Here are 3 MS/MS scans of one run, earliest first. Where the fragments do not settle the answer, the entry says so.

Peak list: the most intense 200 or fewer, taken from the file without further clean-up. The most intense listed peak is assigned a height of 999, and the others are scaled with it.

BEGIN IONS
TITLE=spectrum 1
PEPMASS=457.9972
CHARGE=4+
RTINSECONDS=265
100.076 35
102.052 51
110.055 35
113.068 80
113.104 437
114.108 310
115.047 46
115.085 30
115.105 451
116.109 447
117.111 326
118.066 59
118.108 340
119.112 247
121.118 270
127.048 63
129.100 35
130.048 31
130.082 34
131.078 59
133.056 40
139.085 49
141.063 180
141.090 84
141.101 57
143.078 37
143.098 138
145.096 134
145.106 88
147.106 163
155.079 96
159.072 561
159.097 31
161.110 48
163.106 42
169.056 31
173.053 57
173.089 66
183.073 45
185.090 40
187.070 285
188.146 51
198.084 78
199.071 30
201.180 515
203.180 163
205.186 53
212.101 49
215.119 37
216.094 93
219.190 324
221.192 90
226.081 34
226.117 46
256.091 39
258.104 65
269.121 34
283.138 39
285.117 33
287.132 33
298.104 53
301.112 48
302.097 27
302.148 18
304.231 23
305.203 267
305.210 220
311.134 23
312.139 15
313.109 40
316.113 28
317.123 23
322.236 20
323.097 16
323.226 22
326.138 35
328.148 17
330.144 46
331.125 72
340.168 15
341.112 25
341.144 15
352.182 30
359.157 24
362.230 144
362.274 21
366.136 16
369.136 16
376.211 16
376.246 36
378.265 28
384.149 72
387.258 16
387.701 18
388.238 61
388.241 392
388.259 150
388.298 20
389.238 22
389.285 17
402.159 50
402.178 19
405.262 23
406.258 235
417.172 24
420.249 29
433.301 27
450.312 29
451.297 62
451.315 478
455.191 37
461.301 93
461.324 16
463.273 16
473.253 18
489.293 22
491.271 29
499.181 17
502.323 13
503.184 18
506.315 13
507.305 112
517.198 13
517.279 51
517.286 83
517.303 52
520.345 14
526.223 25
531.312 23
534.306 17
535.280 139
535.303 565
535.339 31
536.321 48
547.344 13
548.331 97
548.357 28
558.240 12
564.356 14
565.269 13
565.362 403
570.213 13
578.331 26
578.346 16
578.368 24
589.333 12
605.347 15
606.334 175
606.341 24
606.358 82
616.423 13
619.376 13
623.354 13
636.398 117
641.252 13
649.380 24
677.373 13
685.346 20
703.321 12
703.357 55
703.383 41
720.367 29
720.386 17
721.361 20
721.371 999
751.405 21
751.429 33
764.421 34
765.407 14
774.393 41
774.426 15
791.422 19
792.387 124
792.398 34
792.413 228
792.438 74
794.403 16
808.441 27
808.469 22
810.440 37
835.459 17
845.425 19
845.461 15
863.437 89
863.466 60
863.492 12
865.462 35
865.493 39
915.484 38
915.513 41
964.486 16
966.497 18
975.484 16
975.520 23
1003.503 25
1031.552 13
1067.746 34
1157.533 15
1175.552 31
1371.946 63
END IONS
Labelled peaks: y(1) +K(itraq8) (451.32) | y(2) +N (565.36) | y(3) +A (636.40) | y(4) +N(deam) (751.43) | y(4)++ (376.21) | y(5) +G (808.44) | y(6) +G (865.46) | y(7) +T (966.50) | b(1) +(itraq8)-T (406.26) | b(2) +E (535.30) | b(3) +A (606.33) | b(4) +D (721.37) | b(5) +A (792.40) | b(6) +A (863.44) | b(7) +T (964.49) | y(2)-NH3 (548.33) | y(3)-NH3 (619.38) | y(5)-NH3 (791.42) | b(2)-H2O (517.29) | b(4)-H2O (703.36) | b(5)-H2O (774.39) | b(6)-H2O (845.43) | b(8)-H2O (1003.50) | b(10)-H2O (1175.55) | a(1) (378.27) | a(2) (507.31) | a(3) (578.35) | int. ATGG (287.13) | int. EAD-H2O (298.10) | int. N(deam)AN (301.11) | int. EAD (316.11) | int. TGGN(deam) (331.13) | int. DAAT (359.16) | tag ion (305.21) | reporter ion (113.10) | reporter ion (114.11) | reporter ion (115.11) | reporter ion (116.11) | reporter ion (117.11) | reporter ion (118.11) | reporter ion (119.11) | reporter ion (121.12)
Suggested sequence: (itraq8)-TEADAATGGN(deam)ANK(itraq8)
Match confidence: 55%
Lower-ranked matches: (itraq8)-TEADAATGGNANK(itraq8) via the M+1 peak, 35%
The 1 Da shift has two readings: isotope or deamidation.

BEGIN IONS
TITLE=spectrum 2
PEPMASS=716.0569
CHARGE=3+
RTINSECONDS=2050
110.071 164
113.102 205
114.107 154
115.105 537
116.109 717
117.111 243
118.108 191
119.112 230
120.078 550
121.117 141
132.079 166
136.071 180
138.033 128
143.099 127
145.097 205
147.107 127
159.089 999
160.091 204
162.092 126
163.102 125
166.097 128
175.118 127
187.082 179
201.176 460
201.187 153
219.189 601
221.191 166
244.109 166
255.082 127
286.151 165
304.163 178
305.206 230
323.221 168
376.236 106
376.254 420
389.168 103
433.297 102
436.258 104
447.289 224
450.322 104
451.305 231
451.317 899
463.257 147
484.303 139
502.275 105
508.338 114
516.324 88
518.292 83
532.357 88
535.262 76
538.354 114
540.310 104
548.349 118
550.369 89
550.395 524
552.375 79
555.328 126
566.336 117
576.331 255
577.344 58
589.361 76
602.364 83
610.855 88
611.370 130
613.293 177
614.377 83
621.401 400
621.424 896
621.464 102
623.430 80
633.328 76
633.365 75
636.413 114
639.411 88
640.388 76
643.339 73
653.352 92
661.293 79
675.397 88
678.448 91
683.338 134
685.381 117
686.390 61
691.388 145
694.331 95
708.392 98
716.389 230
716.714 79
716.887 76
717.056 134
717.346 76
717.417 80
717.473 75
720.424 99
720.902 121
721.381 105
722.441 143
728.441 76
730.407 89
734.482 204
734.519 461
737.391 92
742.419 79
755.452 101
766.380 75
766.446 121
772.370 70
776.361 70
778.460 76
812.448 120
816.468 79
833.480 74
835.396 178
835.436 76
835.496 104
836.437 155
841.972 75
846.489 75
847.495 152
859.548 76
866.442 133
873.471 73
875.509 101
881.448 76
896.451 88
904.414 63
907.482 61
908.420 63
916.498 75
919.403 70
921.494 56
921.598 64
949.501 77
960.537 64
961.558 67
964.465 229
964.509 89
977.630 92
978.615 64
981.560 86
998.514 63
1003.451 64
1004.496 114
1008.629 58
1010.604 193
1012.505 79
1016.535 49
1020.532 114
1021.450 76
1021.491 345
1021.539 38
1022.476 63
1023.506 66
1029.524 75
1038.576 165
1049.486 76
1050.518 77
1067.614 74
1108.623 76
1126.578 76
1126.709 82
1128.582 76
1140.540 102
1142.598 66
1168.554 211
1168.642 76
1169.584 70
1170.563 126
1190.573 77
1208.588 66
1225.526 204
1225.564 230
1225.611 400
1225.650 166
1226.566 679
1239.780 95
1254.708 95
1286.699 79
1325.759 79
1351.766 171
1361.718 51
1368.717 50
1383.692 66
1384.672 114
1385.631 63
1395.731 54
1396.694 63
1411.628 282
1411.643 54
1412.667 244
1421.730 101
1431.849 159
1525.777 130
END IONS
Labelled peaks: y(1) +K(itraq8) (451.32) | y(2) +V (550.40) | y(3) +A (621.42) | y(4) +I (734.52) | y(6) +GW (977.63) | b(1) +(itraq8)-A (376.25) | b(2) +A (447.29) | b(3) +E (576.33) | b(4) +G (633.37) | b(6) +SD (835.40) | b(7) +E (964.47) | b(8) +G (1021.49) | b(9) +F (1168.55) | b(10) +G (1225.56) | b(11) +W (1411.63) | b(8)-H2O (1003.45) | reporter ion (113.10) | reporter ion (114.11) | reporter ion (115.11) | reporter ion (116.11) | reporter ion (117.11) | reporter ion (118.11) | reporter ion (119.11) | reporter ion (121.12) | b(10) 13C (1226.57)
Suggested sequence: (itraq8)-AAEGSDEGFGWIAVK(itraq8) via the M+1 peak
Match confidence: 99%
Matched intensity: 29%; Cleavages seen: 13 of 14; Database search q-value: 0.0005; Residues whose order the peaks leave open: S5-D6

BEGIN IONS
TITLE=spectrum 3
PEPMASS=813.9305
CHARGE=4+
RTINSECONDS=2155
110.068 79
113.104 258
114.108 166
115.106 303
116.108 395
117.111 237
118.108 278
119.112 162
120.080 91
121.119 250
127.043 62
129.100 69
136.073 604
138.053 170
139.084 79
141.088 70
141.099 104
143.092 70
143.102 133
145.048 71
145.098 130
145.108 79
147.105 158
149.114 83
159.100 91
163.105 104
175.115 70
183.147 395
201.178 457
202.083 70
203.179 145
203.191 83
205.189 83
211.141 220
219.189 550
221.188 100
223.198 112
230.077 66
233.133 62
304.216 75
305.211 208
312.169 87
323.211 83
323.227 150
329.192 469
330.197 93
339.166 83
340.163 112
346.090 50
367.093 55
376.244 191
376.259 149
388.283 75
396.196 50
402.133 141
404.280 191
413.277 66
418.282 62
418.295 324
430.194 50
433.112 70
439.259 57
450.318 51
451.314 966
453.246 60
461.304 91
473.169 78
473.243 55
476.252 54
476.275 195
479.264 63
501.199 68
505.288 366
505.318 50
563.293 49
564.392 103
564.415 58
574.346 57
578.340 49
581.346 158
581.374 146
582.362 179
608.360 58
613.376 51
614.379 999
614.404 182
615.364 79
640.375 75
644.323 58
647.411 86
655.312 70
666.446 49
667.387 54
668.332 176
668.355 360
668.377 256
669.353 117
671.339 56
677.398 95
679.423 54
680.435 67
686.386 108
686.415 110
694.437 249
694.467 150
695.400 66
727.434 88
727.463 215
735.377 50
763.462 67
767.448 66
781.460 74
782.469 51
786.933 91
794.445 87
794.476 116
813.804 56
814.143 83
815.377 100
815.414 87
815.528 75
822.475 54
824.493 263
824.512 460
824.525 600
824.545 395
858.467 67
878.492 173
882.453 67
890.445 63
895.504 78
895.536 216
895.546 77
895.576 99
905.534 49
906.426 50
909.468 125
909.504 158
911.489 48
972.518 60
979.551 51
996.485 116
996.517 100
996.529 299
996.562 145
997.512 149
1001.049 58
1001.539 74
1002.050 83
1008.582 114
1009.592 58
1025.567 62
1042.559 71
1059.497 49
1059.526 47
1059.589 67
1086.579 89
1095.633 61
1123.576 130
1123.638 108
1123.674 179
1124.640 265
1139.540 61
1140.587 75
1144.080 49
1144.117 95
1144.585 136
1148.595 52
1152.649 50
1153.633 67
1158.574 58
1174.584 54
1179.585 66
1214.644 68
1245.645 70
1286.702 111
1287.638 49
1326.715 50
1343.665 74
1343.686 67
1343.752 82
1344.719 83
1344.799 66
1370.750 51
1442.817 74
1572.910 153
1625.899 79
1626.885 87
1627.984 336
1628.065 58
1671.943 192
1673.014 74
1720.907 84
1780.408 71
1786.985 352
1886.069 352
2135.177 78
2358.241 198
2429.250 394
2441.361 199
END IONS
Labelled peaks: y(1) +K(itraq8) (451.31) | y(2) +Y (614.38) | y(3) +L (727.46) | y(4) +P (824.51) | y(5) +A (895.55) | b(1) +(itraq8)-A (376.24) | b(2) +E (505.29) | b(3) +Y (668.36) | b(5) +PI (878.49) | b(6) +F (1025.57) | b(7) +D (1140.59) | b(8) +K(itraq8) (1572.91) | b(8)++ (786.93) | b(9) +V (1671.94) | b(10) +D (1786.99) | b(11) +V (1886.07) | b(12)++ +N(deam) (1001.05) | b(14)++ +GN (1086.58) | b(15)++ +D (1144.08) | b(16) +A (2358.24) | b(16)++ (1179.59) | b(17) +A (2429.25) | precursor++ (1626.89) | int. FDK(itraq8) (695.40) | int. PIFDK(itraq8) (905.53) | Y immonium (136.07) | tag ion (305.21) | reporter ion (113.10) | reporter ion (114.11) | reporter ion (115.11) | reporter ion (116.11) | reporter ion (117.11) | reporter ion (118.11) | reporter ion (119.11) | reporter ion (121.12) | b(3) 13C (669.35)
Suggested sequence: (itraq8)-AEYPIFDK(itraq8)VDVN(deam)GNDAAPLYK(itraq8)
Match confidence: 70%
Lower-ranked matches: (itraq8)-AEYPIFDK(itraq8)VDVNGN(deam)DAAPLYK(itraq8), 20%; (itraq8)-AEYPIFDK(itraq8)VDVNGNDAAPLYK(itraq8) via the M+1 peak, 5%

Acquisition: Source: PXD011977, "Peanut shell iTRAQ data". This one is from Arachis hypogaea. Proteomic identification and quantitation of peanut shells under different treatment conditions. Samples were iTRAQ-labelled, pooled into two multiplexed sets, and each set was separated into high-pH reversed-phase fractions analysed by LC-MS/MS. iTRAQ-labelled peptides pooled, fractionated by high-pH (pH 9.8) reversed-phase HPLC on a Prominence system, fractions analysed on a TripleTOF 5600. Recorded for this sample: run type: fraction series; material: shell; extract: high-pH reversed-phase peptide fraction; itraq channels: mixed treatment conditions. Digested with trypsin. The instrument was TripleTOF 5600.